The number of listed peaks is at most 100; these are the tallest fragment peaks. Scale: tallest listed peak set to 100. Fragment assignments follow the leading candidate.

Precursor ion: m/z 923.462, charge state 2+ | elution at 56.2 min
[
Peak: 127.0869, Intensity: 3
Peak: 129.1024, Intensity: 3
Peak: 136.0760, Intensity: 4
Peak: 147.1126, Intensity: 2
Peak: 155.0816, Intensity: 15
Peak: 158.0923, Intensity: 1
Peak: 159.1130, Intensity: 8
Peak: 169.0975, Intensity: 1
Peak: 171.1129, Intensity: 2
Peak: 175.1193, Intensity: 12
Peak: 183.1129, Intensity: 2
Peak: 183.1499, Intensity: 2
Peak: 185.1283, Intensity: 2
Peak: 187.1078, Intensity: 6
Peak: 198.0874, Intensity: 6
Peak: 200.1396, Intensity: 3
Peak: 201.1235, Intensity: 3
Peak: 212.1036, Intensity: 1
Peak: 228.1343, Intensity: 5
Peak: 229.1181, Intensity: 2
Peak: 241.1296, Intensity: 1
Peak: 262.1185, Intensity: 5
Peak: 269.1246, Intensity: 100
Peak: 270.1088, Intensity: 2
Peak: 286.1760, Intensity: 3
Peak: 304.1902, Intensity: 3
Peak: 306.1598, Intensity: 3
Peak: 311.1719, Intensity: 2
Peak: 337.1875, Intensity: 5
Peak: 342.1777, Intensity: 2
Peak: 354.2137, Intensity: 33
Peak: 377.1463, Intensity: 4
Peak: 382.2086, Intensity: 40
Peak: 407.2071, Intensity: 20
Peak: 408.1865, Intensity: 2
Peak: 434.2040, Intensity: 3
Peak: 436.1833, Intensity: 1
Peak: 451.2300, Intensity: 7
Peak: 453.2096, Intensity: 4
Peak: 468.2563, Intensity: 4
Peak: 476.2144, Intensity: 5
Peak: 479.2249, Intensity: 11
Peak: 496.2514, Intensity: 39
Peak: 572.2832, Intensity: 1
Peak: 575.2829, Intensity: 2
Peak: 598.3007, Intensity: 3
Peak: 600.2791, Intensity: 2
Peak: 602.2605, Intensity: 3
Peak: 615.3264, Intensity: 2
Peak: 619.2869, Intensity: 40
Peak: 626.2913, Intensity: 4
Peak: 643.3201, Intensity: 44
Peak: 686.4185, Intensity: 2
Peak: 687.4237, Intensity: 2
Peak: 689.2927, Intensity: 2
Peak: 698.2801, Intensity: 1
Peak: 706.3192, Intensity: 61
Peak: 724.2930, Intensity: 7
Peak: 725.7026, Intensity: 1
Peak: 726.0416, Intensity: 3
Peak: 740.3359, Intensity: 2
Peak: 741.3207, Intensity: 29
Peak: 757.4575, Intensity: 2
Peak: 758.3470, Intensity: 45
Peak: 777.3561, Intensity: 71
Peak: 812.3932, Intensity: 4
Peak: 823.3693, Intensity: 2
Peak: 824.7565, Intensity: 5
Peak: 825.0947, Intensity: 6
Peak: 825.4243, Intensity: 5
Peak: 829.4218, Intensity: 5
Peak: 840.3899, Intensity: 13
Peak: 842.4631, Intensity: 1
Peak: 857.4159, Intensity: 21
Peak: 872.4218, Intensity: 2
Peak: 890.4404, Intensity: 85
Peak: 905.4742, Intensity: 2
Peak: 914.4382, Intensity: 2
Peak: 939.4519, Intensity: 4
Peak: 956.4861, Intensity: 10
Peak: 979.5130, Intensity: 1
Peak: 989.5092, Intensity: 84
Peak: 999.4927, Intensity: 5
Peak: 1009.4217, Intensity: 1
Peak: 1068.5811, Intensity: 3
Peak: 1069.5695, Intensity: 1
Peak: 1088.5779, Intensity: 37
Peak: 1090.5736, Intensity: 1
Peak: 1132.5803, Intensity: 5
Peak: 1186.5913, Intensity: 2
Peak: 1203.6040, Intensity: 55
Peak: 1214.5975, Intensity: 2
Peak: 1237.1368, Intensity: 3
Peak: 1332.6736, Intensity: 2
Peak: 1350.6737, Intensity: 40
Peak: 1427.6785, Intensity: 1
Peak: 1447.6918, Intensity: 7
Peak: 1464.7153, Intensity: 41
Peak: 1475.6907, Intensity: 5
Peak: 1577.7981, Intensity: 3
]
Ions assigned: 127.0869 (a2+); 155.0816 (b2+); 158.0923 (y1-NH3+); 175.1193 (y1+); 185.1283 (internal IA); 200.1396 (internal NL-CO); 228.1343 (internal NL); 241.1296 (a3+); 262.1185 (internal NF); 269.1246 (b3+); 306.1598 (y2+); 342.1777 (internal NLN); 354.2137 (a4+); 377.1463 (internal NFD); 382.2086 (b4+); 407.2071 (y3+); 468.2563 (a5+); 476.2144 (internal NFDV); 479.2249 (b5-NH3+); 496.2514 (b5+); 602.2605 (y5-NH3+); 615.3264 (a6+); 619.2869 (y5+); 626.2913 (b6-NH3+); 643.3201 (b6+); 689.2927 (y6-NH3+); 706.3192 (y6+); 740.3359 (b7-H2O+); 741.3207 (b7-NH3+); 758.3470 (b7+); 777.3561 (y7+); 829.4218 (a8+); 840.3899 (b8-NH3+); 857.4159 (b8+); 872.4218 (y8-H2O+); 890.4404 (y8+); 939.4519 (b9-NH3+); 956.4861 (b9+); 989.5092 (y9+); 1069.5695 (b10+); 1088.5779 (y10+); 1203.6040 (y11+); 1332.6736 (y12-H2O+); 1350.6737 (y12+); 1447.6918 (y13-NH3+); 1464.7153 (y13+); 1577.7981 (y14+)
Peptide call: [Delta:H(2)C(2)]-AGNLNFDVVIASPDTMR (confidence 0.75)

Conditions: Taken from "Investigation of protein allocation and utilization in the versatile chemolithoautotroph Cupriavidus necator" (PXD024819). Origin (species): Cupriavidus necator H16. The sample: strain: H16 (DSM 428); genome: GCA_000009285.2; material: whole cells; setting: chemostat steady state; medium: minimal medium, ammonium limitation (fructose carbon source); dilution rate: 0.25 per hour. Digestion was done with trypsin. The fragmentation method was HCD, and the measurements were made on Q Exactive HF.